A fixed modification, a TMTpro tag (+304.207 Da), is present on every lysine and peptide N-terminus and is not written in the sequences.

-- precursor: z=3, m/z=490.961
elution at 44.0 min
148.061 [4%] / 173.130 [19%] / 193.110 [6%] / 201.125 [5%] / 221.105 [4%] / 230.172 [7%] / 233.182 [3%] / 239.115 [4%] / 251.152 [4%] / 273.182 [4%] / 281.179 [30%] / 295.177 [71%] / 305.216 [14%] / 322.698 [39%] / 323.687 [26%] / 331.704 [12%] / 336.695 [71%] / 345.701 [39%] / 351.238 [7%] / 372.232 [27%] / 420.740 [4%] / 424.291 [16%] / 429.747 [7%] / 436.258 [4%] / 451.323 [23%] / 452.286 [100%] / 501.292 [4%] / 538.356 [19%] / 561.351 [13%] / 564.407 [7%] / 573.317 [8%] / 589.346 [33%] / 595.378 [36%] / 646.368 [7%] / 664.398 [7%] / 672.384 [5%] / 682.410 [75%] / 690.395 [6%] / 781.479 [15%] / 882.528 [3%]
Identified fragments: 451.32 [y1] | 538.36 [y2] | 595.38 [y3] | 682.41 [y4] | 781.48 [y5] | 882.53 [y6] | 452.29 [b1] | 589.35 [b2] | 295.18 [b2^2] | 690.40 [b3] | 345.70 [b3^2] | 664.40 [y4-18] | 501.29 [y7-18^2] | 672.38 [b3-18] | 336.70 [b3-18^2] | 429.75 [b5-18^2] | 424.29 [a1] | 561.35 [a2] | 173.13 [internal TV-28] | 201.13 [internal TV] | 221.11 [internal HT-18] | 239.12 [internal HT] | 305.22 [intact tag]
Candidate: FHTVSGSK
How sure: very strong
PTMs: only the fixed ones; Formula: C54[13C]14H109N13[15N]4O18; Matched intensity: 75%; Backbone bonds with an ion: 7 of 7; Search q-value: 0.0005; Protein match: Heterogeneous nuclear ribonucleoprotein A/B (Hnrnpab, Q99020); Protein's organism: Mus musculus; Measured neutral mass: 1469.861 Da; Residues whose order the peaks leave open: none

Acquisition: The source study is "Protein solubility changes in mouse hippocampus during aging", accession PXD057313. The biological material was derived from Mus musculus. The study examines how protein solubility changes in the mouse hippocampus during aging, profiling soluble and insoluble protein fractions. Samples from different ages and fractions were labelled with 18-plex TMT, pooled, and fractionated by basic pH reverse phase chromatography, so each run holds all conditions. Recorded for this sample: run type: fraction series; material: hippocampus; fraction: 15. Enzyme used for proteolysis: trypsin. Fragmentation was carried out by HCD, with Orbitrap Exploris 480 as the instrument.